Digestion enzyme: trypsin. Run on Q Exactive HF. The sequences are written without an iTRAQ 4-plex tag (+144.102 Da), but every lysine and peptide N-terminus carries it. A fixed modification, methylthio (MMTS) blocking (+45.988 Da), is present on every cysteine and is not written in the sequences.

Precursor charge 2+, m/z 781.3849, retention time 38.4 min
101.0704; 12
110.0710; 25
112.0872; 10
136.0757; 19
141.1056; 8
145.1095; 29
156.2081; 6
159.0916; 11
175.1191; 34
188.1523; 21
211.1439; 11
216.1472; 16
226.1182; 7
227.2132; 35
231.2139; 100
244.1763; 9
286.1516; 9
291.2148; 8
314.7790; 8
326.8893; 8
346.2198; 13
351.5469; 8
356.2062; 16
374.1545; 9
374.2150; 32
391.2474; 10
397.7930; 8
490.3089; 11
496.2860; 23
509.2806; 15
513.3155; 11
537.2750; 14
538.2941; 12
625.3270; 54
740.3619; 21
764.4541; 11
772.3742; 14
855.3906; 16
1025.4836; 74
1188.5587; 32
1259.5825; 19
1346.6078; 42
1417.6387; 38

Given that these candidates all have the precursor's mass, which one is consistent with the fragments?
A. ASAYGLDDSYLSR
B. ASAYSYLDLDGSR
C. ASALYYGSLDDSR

Candidate A, ASAYGLDDSYLSR. b and y ions matched in the spectrum: 12 for A, 8 for B and 6 for C.

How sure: very strong
Annotation:
112.0872,immonium R-NH3
136.0757,immonium Y
145.1095,whole tag
175.1191,y1
188.1523,a1
216.1472,b1
346.2198,a3
356.2062,b3-H2O
374.2150,b3
509.2806,a4
537.2750,b4
538.2941,y4
625.3270,y5
740.3619,y6
772.3742,prec-H2O^2+
855.3906,y7
1025.4836,y9
1188.5587,y10
1259.5825,y11
1346.6078,y12